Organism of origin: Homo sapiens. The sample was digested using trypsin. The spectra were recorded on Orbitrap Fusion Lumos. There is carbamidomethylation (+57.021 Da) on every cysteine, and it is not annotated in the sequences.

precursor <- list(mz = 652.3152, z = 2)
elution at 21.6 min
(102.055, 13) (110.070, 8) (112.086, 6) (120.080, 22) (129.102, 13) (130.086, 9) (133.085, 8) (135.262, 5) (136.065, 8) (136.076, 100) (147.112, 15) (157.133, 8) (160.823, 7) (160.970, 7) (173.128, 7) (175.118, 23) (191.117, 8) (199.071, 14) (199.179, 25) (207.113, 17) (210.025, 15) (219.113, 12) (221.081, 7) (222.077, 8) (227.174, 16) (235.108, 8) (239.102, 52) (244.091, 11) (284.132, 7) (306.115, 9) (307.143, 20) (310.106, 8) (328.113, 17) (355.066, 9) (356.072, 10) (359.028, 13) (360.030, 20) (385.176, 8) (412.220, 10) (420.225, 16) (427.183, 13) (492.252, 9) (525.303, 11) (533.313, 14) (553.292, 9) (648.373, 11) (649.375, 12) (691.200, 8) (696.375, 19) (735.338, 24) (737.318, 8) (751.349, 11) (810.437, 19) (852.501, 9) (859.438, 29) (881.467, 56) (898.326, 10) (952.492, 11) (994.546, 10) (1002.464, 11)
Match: ESEVYYILCK
ID confidence: near certain
Competing matches: nothing close
Chemical formula: C59H90N12O19S; Cleavages seen: 6 of 9; From protein: Beta-defensin 121 (DEFB121, Q5J5C9); Measured neutral mass: 1302.616 Da; Order not shown by the fragments: E1-V4
Annotation: a1 at 102.06; y1-18 at 129.10; y1-17 at 130.09; imm. Y at 136.08; y1 at 147.11; b2-18 at 199.07; y2 at 307.14; b3-18 at 328.11; y3 at 420.23; b4-18 at 427.18; y4 at 533.31; y5 at 696.38; y6 at 859.44